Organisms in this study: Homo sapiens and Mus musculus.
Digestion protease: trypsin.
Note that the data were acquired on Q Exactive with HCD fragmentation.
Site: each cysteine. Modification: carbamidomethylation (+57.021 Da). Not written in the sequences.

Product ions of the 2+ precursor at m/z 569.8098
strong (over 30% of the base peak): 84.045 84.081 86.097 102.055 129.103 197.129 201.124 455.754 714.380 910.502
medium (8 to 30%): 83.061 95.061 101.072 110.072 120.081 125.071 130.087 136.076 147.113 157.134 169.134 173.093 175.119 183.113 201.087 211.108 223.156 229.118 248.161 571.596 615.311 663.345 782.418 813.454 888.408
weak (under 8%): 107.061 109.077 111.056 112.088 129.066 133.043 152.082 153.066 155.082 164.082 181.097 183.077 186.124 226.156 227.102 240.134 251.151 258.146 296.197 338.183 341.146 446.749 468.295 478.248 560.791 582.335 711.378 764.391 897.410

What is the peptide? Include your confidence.
EVPVVHTETK
Confidence: 0.99

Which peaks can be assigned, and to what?
* 84.045 = immonium E-H2O
* 84.081 = immonium K-NH3
* 102.055 = a1
* 110.072 = immonium H
* 129.103 = y1-H2O
* 130.087 = y1-NH3
* 147.113 = y1
* 201.124 = a2
* 211.108 = b2-H2O
* 229.118 = b2
* 248.161 = y2
* 296.197 = internal VPV
* 338.183 = internal VHT
* 446.749 = y8-H2O(2+)
* 455.754 = y8(2+)
* 478.248 = y4
* 615.311 = y5
* 663.345 = internal PVVHTE
* 714.380 = y6
* 813.454 = y7
* 910.502 = y8

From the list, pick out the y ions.
y1, y2, y4, y5, y6, y7 and y8.

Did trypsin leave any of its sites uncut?
None were missed.